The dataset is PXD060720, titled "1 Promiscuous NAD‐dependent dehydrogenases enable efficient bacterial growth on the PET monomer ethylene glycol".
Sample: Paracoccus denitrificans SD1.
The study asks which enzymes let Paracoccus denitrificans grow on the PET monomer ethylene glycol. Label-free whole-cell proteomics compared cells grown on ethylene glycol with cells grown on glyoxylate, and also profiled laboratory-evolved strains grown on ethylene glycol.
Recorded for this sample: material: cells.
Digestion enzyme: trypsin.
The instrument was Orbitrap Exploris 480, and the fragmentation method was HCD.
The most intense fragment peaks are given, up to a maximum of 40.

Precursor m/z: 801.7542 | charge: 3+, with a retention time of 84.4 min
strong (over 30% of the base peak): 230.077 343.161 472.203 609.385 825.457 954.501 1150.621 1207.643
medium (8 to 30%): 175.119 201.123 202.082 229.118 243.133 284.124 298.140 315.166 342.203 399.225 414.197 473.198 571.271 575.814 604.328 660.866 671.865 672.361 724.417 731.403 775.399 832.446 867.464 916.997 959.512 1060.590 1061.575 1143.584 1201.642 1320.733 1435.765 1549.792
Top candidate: NDIEVVAINDLGPVETN[+0.9840]AHLLR
Posterior probability: 0.98
Mods: deamidation on N17
Error: -1.4 ppm
Backbone bonds with an ion: 14 of 21
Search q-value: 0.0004
Taxon: Paracoccus denitrificans
Order taken from the database: N1-D2, A7-I8, P13-V14, T16-N17, A18-L21
Marked peaks: 175.119 = y1 | 609.385 = y5 | 825.457 = y7 | 954.501 = y8 | 1150.621 = y10 | 575.814 = y10 2+ | 1207.643 = y11 | 604.328 = y11 2+ | 1320.733 = y12 | 660.866 = y12 2+ | 1435.765 = y13 | 1549.792 = y14 | 775.399 = y14 2+ | 867.464 = y16 2+ | 916.997 = y17 2+ | 230.077 = b2 | 343.161 = b3 | 472.203 = b4 | 571.271 = b5 | 202.082 = a2 | 315.166 = a3 | 201.123 = internal DI-CO | 229.118 = internal DI | 243.133 = internal IE | 342.203 = internal IEV | 399.225 = internal EVVA | 414.197 = internal AIND